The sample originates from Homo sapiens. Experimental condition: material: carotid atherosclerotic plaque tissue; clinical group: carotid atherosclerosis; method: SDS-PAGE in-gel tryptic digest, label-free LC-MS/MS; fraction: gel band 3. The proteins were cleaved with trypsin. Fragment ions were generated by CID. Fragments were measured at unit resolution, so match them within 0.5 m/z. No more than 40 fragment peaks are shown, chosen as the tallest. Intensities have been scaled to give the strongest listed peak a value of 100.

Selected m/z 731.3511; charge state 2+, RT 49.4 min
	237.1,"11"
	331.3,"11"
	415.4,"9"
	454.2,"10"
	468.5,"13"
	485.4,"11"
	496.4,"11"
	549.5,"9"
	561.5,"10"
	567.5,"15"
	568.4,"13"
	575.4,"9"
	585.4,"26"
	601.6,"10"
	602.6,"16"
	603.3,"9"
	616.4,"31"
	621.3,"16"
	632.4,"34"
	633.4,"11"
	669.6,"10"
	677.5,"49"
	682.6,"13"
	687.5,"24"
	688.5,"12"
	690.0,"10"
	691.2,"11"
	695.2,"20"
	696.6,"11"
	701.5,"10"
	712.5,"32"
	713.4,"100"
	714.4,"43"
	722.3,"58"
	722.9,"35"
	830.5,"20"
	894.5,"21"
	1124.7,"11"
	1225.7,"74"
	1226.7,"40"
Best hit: HVTTEYVGPSSER (80%)
Precursor neutral mass: 1460.688 Da
Peaks accounted for:
237.1  b2+
575.4  y5+
632.4  y6+
633.4  y6+ isotope
713.4  b6-H2O+
714.4  b6-H2O+ isotope
722.3  precursor-H2O++
830.5  b7+
894.5  y8+
1124.7  y10+
1225.7  y11+
1226.7  y11+ isotope